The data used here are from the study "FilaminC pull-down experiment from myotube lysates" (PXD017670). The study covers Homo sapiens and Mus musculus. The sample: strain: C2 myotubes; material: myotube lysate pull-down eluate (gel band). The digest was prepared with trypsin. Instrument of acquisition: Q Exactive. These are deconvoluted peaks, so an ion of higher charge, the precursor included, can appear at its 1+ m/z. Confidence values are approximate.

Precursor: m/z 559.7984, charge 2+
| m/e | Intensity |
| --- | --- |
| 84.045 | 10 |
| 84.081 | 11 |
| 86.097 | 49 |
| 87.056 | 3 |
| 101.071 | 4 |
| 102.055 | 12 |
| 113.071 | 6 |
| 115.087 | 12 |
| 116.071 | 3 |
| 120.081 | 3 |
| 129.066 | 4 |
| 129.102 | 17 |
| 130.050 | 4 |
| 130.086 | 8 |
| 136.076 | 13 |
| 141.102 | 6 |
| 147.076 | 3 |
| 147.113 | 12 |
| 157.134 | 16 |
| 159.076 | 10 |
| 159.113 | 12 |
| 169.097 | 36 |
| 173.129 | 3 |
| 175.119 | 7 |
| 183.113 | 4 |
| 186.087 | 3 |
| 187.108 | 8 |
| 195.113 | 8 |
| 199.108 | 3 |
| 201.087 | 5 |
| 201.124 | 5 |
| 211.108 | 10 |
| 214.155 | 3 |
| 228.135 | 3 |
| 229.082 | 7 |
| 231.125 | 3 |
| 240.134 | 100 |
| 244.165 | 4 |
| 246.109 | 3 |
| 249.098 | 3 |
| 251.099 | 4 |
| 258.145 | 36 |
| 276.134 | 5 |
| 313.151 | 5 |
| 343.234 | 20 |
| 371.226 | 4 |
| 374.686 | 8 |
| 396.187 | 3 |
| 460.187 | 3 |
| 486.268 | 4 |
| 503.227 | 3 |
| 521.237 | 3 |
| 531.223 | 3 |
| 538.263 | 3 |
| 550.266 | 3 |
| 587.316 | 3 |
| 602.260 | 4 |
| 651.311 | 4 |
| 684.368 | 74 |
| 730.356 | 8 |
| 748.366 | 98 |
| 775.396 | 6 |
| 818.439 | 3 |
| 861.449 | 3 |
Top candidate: VSAIPTNM[Oxidation]AAK, almost certain, 99%
Elemental formula: C47H83N13O16S; Calculated mass: 1117.5801 Da; Mass error: +1.9 ppm; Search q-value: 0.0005; Protein: Zinc finger RNA-binding protein (Zfr, O88532); Protein's organism: Mus musculus; Neutral mass: 1117.582 Da
Annotation: {"y1": 147.113, "y5": 550.266, "y6": 651.311, "y7": 748.366, "y7(2+)": 374.686, "y8": 861.449, "b2": 187.108, "b3": 258.145, "b4": 371.226, "y1-H2O": 129.102, "y1-NH3": 130.086, "y2-NH3": 201.124, "y5-CH4SO": 486.268, "y6-CH4SO": 587.316, "y7-CH4SO": 684.368, "y7-H2O": 730.356, "b2-H2O": 169.097, "b3-H2O": 240.134, "a2": 159.113, "a4": 343.234, "int(SA)": 159.076, "int(PT)": 199.108, "int(PTN)": 313.151, "int(PTNM[Oxidation])": 460.187, "int(PTNM[Oxidation]A)": 531.223, "int(PTNM[Oxidation]AA)": 602.260, "imm. K-NH3": 84.081, "imm. L/I": 86.097, "imm. N": 87.056}